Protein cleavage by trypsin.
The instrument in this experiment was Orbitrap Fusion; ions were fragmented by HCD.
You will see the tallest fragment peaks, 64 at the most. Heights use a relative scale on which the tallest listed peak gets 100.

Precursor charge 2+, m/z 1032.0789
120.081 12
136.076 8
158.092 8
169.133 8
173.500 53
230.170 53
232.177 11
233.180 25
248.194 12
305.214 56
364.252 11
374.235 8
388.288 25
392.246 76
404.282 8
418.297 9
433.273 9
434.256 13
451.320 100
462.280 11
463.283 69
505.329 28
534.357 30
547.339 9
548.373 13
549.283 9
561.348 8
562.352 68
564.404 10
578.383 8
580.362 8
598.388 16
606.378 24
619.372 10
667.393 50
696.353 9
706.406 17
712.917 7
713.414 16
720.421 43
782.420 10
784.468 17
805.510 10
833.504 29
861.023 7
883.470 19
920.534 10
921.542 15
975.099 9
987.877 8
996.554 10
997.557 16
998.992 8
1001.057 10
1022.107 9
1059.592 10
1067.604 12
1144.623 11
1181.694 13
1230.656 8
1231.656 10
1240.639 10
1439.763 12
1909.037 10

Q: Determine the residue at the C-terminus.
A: K, lysine.

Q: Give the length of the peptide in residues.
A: Peptide length = 13 residues.

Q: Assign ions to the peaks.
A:
| m/z | ion |
|---|---|
| 120.081 | immonium F |
| 305.214 | intact tag |
| 364.252 | a1 |
| 392.246 | b1 |
| 451.320 | y1 |
| 505.329 | b2 |
| 562.352 | y2-H2O |
| 578.383 | a3 |
| 580.362 | y2 |
| 606.378 | b3 |
| 667.393 | y3 |
| 720.421 | b4 |
| 782.420 | y4 |
| 805.510 | a5 |
| 833.504 | b5 |
| 883.470 | y5 |
| 920.534 | b6 |
| 996.554 | y6 |
| 1067.604 | b7 |
| 1230.656 | y8 |
| 1231.656 | y8 iso1 |
| 1439.763 | y10-H2O |

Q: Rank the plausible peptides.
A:
1. [TMTpro]-SLTNLSFLTDSEK[TMTpro] [secure, 99%]